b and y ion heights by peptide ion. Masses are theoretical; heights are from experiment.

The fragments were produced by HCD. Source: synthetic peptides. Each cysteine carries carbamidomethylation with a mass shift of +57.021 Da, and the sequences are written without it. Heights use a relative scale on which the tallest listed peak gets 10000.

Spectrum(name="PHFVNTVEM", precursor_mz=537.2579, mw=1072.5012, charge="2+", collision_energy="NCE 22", peaks=[
    (150.058, 4832, "y1"),
    (235.119, 500, "b2"),
    (279.101, 4893, "y2"),
    (348.677, 1151, "b6++"),
    (378.169, 442, "y3"),
    (382.187, 386, "b3"),
    (398.211, 1774, "b7++"),
    (462.732, 3442, "b8++"),
    (479.217, 229, "y4"),
    (481.256, 1104, "b4"),
    (593.260, 266, "y5"),
    (595.299, 922, "b5"),
    (692.328, 79, "y6"),
    (696.346, 4653, "b6"),
    (795.415, 10000, "b7"),
    (839.397, 42, "y7"),
    (924.457, 6323, "b8")
])

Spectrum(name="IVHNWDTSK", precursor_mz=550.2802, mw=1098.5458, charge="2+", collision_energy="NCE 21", peaks=[
    (147.113, 123, "y1"),
    (213.160, 695, "b2"),
    (234.145, 177, "y2"),
    (335.193, 732, "y3"),
    (350.219, 1207, "b3"),
    (444.204, 10000, "y7++"),
    (450.219, 119, "y4"),
    (464.262, 193, "b4"),
    (493.738, 1248, "y8++"),
    (636.299, 287, "y5"),
    (650.341, 118, "b5"),
    (750.342, 1284, "y6"),
    (765.368, 726, "b6"),
    (866.416, 126, "b7"),
    (887.401, 2375, "y7"),
    (986.469, 169, "y8")
])

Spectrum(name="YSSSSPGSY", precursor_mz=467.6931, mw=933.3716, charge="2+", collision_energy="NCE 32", peaks=[
    (182.081, 10000, "y1"),
    (251.103, 3196, "b2"),
    (269.113, 3142, "y2"),
    (326.135, 228, "y3"),
    (338.135, 414, "b3"),
    (423.187, 3137, "y4"),
    (510.219, 431, "y5"),
    (512.199, 382, "b5"),
    (666.273, 380, "b7"),
    (753.305, 259, "b8")
])

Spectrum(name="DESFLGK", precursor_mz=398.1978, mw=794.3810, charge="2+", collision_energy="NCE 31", peaks=[
    (147.113, 1777, "y1"),
    (204.134, 10000, "y2"),
    (232.647, 110, "y4++"),
    (245.077, 2825, "b2"),
    (276.163, 48, "y5++"),
    (317.218, 5610, "y3"),
    (332.109, 440, "b3"),
    (464.287, 1689, "y4"),
    (479.177, 58, "b4"),
    (551.319, 6514, "y5"),
    (680.361, 1082, "y6")
])